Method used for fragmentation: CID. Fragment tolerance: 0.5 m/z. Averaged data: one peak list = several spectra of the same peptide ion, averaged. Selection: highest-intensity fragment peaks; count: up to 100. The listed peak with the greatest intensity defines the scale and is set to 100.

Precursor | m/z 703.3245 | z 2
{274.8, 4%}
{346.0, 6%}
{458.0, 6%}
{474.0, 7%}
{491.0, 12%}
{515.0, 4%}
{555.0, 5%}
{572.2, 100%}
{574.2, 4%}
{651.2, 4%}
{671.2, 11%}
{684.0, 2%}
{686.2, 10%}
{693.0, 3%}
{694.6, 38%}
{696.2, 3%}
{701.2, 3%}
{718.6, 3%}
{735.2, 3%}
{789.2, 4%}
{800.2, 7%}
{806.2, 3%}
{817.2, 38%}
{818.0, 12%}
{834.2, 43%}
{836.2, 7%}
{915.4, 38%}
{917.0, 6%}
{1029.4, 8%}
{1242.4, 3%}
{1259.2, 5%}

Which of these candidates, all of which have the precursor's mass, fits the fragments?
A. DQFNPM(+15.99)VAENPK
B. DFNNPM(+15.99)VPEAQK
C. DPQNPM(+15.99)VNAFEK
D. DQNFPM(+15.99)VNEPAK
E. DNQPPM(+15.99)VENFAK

DFNNPM(+15.99)VPEAQK, option B. Looking at matched b and y ions, we get 1 for A, 13 for B, 1 for C, 1 for D and 1 for E.

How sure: 99%
Fragment ions: y5+ (572.2) | b7+ (834.2) | b7-NH3+ (817.2) | y8+ (915.4) | b4+ (491.0) | y6+ (671.2) | y9+ (1029.4) | b4-NH3+ (474.0) | y7-H2O+ (800.2) | y3+ (346.0) | y5-NH3+ (555.0) | b11+ (1259.2) | y2+ (274.8) | y9++ (515.0) | b11-NH3+ (1242.4) | b6+ (735.2) | a7+ (806.2)